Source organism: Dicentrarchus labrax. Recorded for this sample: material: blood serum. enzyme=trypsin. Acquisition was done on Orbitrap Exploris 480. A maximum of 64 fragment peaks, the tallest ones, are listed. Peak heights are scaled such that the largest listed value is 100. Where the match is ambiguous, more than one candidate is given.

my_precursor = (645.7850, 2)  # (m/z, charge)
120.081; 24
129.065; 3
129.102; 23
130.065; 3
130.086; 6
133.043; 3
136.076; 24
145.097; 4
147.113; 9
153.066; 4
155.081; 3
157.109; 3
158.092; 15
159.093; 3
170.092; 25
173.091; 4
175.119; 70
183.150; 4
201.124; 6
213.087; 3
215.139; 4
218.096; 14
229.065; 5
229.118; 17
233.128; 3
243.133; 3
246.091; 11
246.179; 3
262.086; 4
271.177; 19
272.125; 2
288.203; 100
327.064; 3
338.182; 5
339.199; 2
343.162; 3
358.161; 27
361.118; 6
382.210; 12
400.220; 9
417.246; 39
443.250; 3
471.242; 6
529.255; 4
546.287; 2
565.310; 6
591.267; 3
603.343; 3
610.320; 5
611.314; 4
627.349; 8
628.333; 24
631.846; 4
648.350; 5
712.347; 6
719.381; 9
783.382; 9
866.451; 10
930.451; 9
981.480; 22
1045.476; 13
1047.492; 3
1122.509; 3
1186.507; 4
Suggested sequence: NMDFAM[+15.9949]NLYR
Confidence in the match: 99%
Modified residues: oxidation on M6 | Chemical formula: C55H83N15O17S2 | Precursor mass error: +1.7 ppm | Share of listed intensity explained: 38% | Neutral mass: 1289.555 Da
Fragment ions:
* 120.081 = Imm-F
* 136.076 = Imm-Y
* 157.109 = y1-H2O
* 158.092 = y1-NH3
* 175.119 = y1
* 218.096 = a2
* 229.065 = b2-NH3
* 246.091 = b2
* 338.182 = y2
* 361.118 = b3
* 565.310 = y4
* 648.350 = y5-CH4SO
* 712.347 = y5
* 719.381 = y6-CH4SO
* 783.382 = y6
* 866.451 = y7-CH4SO
* 930.451 = y7
* 981.480 = y8-CH4SO
* 1045.476 = y8